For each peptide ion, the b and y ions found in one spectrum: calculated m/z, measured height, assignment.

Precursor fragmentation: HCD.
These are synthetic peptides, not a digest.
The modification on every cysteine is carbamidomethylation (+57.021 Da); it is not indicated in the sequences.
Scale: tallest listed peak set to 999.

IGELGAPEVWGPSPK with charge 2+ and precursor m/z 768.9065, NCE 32
147.113 20 y1
171.113 240 b2
244.166 110 y2
300.155 519 b3
331.198 10 y3
413.239 40 b4
428.250 40 y4
470.261 10 b5
485.272 320 y5
498.761 110 y9^2
534.280 10 y10^2
541.298 40 b6
671.351 240 y6
770.420 100 y7
899.462 40 y8
996.515 999 y9
1067.552 140 y10
1124.573 490 y11
1237.658 110 y12
1423.722 50 y14

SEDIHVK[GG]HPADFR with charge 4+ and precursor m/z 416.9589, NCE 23
217.082 120 b2
303.156 310 y5^2
322.187 150 y2
332.109 40 b3
407.548 90 y9^3
410.207 10 b10^3
437.214 40 y3
445.242 150 y10^3
448.549 20 b11^3
483.585 999 y11^3
492.754 40 y7^2
508.251 50 y4
526.599 400 y12^3
530.762 90 b8^2
542.288 70 y8^2
605.304 80 y5
610.818 70 y9^2

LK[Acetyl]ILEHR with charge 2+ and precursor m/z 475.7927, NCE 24
175.119 90 y1
284.197 669 b2
312.178 200 y2
334.198 20 y5^2
397.281 180 b3
419.251 320 y6^2
441.220 150 y3
510.365 30 b4
554.305 390 y4
639.408 20 b5
667.389 999 y5
776.466 40 b6
837.494 90 y6

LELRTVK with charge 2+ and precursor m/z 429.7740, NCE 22
147.113 669 y1
243.134 639 b2
246.181 50 y2
307.187 20 b5^2
308.711 569 y5^2
347.229 40 y3
356.721 60 b6^2
373.232 220 y6^2
503.330 110 y4
512.319 40 b4
613.367 120 b5
616.414 929 y5
712.435 999 b6
745.457 420 y6